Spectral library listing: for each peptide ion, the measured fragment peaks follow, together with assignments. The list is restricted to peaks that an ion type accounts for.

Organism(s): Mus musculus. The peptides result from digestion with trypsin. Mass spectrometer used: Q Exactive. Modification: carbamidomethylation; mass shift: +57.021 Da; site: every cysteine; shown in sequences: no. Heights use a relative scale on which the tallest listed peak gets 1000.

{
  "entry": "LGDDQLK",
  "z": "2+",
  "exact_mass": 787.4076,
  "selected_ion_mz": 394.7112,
  "mass": [101.071, 129.102, 130.086, 143.117, 147.112, 171.112, 173.055, 231.060, 242.186, 244.092, 260.196, 286.139, 288.081, 357.176, 359.118, 370.244, 371.227, 388.254, 416.139, 486.254, 501.229, 503.282, 511.214, 512.198, 529.222, 601.278, 618.309, 657.319, 658.304, 675.329],
  "rel": [40, 111, 60, 76, 101, 83, 31, 34, 18, 147, 138, 13, 96, 18, 83, 63, 108, 62, 157, 21, 81, 207, 23, 45, 60, 16, 154, 35, 37, 1000],
  "annotation": ["Imm-Q", "y1-18", "y1-17", "a2", "y1", "b2", "int. GD", "int. DD", "y2-18", "int. DQ", "y2", "b3", "int. GDD", "int. DQL", "int. DDQ", "y3-18", "y3-17", "y3", "int. GDDQ", "y4-17", "a5", "y4", "b5-18", "b5-17", "b5", "y5-17", "y5", "y6-18", "y6-17", "y6"]
}
Chance of being right: 99%

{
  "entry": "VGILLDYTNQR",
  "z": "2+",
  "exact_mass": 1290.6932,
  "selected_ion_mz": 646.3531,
  "mass": [101.071, 129.102, 136.075, 143.117, 171.113, 175.119, 199.180, 227.175, 270.180, 284.196, 286.149, 303.177, 342.202, 355.270, 383.265, 400.193, 417.220, 518.267, 681.329, 796.355, 909.440, 1022.525, 1192.637],
  "rel": [56, 137, 167, 56, 74, 212, 188, 102, 341, 107, 34, 30, 31, 96, 66, 47, 36, 134, 781, 963, 1000, 657, 86],
  "annotation": ["Imm-Q", "a2", "Imm-Y", "int. GI-28", "int. GI", "y1", "int. IL-28", "int. IL", "b3", "int. GIL", "y2-17", "y2", "int. LLD", "a4", "b4", "y3-17", "y3", "y4", "y5", "y6", "y7", "y8", "y10"]
}
Chance of being right: 99%

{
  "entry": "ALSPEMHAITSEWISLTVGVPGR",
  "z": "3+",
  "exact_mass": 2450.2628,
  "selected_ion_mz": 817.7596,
  "mass": [102.055, 110.071, 155.080, 157.133, 159.091, 173.128, 175.119, 183.111, 185.128, 187.144, 201.123, 215.138, 227.101, 284.161, 312.165, 329.191, 428.261, 485.281, 584.350, 679.322, 685.395, 766.353, 783.878, 798.482, 837.390, 867.511, 885.511, 950.472, 998.589, 1051.521, 1184.679, 1249.571, 1267.590, 1453.659],
  "rel": [52, 63, 31, 110, 680, 93, 162, 37, 101, 41, 99, 37, 35, 64, 224, 542, 149, 861, 468, 61, 720, 113, 39, 256, 171, 59, 1000, 294, 173, 96, 47, 134, 276, 245],
  "annotation": ["Imm-E", "Imm-H", "int. PG", "a2", "Imm-W", "int. LS-28", "y1", "int. LS-18", "b2", "int. IT-28", "int. LS", "int. IT", "int. PE", "y6-17(2+)", "y3-17", "y3", "y4", "y5", "y6", "int. PEMHAI", "y7", "b7", "b14(2+)", "y8", "b8", "y9-18", "y9", "b9", "y10", "b10", "y11", "b12-18", "b12", "b13"]
}
Chance of being right: 99%

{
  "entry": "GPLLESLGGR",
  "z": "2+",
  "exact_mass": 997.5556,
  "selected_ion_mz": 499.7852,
  "mass": [102.055, 112.087, 127.086, 155.081, 158.092, 173.128, 175.118, 183.149, 199.071, 201.122, 211.143, 215.113, 217.081, 240.170, 243.134, 250.154, 268.165, 272.134, 289.161, 330.164, 353.253, 381.249, 385.217, 402.245, 471.270, 489.276, 600.308, 618.318, 713.387, 714.379, 731.402, 844.486],
  "rel": [29, 20, 431, 585, 57, 46, 117, 80, 30, 22, 42, 26, 97, 99, 24, 45, 268, 69, 92, 21, 74, 21, 28, 68, 28, 493, 119, 943, 21, 23, 1000, 546],
  "annotation": ["Imm-E", "Imm-R-17", "a2", "b2", "y1-17", "int. SL-28", "y1", "int. PL-28", "int. ES-18", "int. SL", "int. PL", "y2-17", "int. ES", "a3", "int. LE", "b3-18", "b3", "y3-17", "y3", "int. LES", "a4", "b4", "y4-17", "y4", "y9(2+)", "y5", "y6-18", "y6", "y7-18", "y7-17", "y7", "y8"]
}
Chance of being right: 99%

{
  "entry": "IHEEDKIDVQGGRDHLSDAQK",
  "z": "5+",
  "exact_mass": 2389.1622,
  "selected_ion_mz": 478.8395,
  "mass": [101.071, 110.071, 129.102, 130.086, 147.112, 201.122, 223.155, 251.150, 258.144, 267.108, 346.207, 380.194, 461.236, 511.174, 548.266, 624.260, 724.362, 734.341, 752.355, 1183.577, 1294.616, 1311.631, 1410.700, 1525.735, 1592.762, 1701.836, 1729.820, 2277.080],
  "rel": [207, 798, 1000, 234, 290, 72, 120, 461, 143, 178, 182, 213, 172, 154, 463, 109, 96, 176, 80, 456, 516, 282, 104, 196, 179, 92, 236, 216],
  "annotation": ["Imm-Q", "Imm-H", "y1-18", "y1-17", "y1", "int. LS", "a2", "b2", "y2-17", "int. HE", "y3", "b3", "y4", "int. HEED", "y5", "b5", "a6", "b6-18", "b6", "y11", "y12-17", "y12", "y13", "y14", "b14", "a15", "b15", "y20"]
}
Chance of being right: 99%